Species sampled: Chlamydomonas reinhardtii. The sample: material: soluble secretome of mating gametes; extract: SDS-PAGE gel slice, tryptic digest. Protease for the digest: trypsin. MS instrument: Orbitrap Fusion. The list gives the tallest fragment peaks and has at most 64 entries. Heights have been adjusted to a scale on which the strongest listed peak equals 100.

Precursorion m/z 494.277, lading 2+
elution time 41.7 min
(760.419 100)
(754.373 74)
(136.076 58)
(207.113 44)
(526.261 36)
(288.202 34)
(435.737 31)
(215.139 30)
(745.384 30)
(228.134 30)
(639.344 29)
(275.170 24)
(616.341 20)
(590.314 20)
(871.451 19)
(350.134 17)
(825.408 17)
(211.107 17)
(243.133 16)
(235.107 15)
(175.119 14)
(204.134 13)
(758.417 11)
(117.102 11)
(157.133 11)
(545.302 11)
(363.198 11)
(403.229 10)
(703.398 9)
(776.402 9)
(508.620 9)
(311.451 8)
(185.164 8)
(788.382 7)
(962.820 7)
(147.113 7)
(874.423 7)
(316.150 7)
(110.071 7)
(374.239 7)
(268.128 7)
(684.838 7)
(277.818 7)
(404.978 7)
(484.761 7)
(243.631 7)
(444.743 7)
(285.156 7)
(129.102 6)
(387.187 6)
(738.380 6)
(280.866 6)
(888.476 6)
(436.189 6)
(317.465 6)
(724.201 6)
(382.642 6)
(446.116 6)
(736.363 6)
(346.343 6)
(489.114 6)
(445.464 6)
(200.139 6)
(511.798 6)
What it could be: {"VQGLSEVAGK": "99%"}
Modifications: none; Theoretical neutral mass: 986.5397 Da; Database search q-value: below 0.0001; Protein match: Phosphate acetyltransferase (CHLRE_09g396650v5, A8IZZ9); Organism: Chlamydomonas reinhardtii
Marked peaks:
(760.419 100) (y8)
(754.373 74) (?)
(136.076 58) (?)
(207.113 44) (?)
(526.261 36) (?)
(288.202 34) (?)
(435.737 31) (y9-H2O(2+))
(215.139 30) (?)
(745.384 30) (?)
(228.134 30) (b2)
(639.344 29) (?)
(275.170 24) (y3)
(616.341 20) (?)
(590.314 20) (y6)
(871.451 19) (y9-NH3)
(350.134 17) (?)
(825.408 17) (?)
(211.107 17) (b2-NH3)
(243.133 16) (?)
(235.107 15) (?)
(175.119 14) (?)
(204.134 13) (y2)
(758.417 11) (?)
(117.102 11) (?)
(157.133 11) (?)
(545.302 11) (?)
(363.198 11) (?)
(403.229 10) (?)
(703.398 9) (y7)
(776.402 9) (?)
(508.620 9) (?)
(311.451 8) (?)
(185.164 8) (?)
(788.382 7) (?)
(962.820 7) (?)
(147.113 7) (y1)
(874.423 7) (?)
(316.150 7) (internal SEV)
(110.071 7) (?)
(374.239 7) (y4)
(268.128 7) (b3-NH3)
(684.838 7) (?)
(277.818 7) (?)
(404.978 7) (?)
(484.761 7) (?)
(243.631 7) (y5-NH3(2+))
(444.743 7) (y9(2+))
(285.156 7) (b3)
(129.102 6) (y1-H2O)
(387.187 6) (internal GLSE)
(738.380 6) (?)
(280.866 6) (?)
(888.476 6) (y9)
(436.189 6) (?)
(317.465 6) (?)
(724.201 6) (?)
(382.642 6) (?)
(446.116 6) (?)
(736.363 6) (?)
(346.343 6) (?)
(489.114 6) (?)
(445.464 6) (?)
(200.139 6) (a2)
(511.798 6) (?)